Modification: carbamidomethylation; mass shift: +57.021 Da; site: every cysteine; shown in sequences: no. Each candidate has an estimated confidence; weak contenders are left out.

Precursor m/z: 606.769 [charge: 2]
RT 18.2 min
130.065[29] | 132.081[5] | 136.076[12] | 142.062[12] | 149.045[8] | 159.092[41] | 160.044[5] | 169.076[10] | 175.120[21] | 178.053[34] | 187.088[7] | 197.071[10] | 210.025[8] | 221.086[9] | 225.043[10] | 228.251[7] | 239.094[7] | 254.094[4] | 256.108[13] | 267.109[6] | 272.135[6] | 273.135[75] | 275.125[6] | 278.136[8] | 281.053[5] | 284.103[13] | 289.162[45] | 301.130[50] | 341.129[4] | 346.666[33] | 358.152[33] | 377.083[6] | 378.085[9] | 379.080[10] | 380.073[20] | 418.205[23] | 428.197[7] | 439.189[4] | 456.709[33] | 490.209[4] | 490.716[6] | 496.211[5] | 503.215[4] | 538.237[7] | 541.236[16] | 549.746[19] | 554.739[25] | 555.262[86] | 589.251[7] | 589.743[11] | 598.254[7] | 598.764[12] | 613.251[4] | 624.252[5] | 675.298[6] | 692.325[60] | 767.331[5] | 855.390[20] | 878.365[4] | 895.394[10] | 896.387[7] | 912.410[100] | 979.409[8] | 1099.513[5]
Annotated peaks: 175.120 -> y1, 289.162 -> y2, 418.205 -> y3, 555.262 -> y4, 278.136 -> y4^2, 692.325 -> y5, 346.666 -> y5^2, 855.390 -> y6, 428.197 -> y6^2, 912.410 -> y7, 456.709 -> y7^2, 549.746 -> y8^2, 301.130 -> b2, 358.152 -> b3, 272.135 -> y2-17, 538.237 -> y4-17, 675.298 -> y5-17, 541.236 -> y8-17^2, 284.103 -> b2-17, 341.129 -> b3-17, 273.135 -> a2, 598.254 -> precursor-17^2, 267.109 -> HE internal, 275.125 -> HH internal, 136.076 -> Imm-Y, 159.092 -> Imm-W
Match: NWGYHHENR
Reliability: very strong, 99%
Runners-up: nothing close
Mods: none
Monoisotopic mass: 1211.5221 Da
Bonds covered: 8 of 8
Order not shown by the fragments: none

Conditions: Organism(s): Temnothorax nylanderi. Proteolysis was carried out with trypsin. The fragmentation method was HCD, and the measurements were made on Q Exactive HF.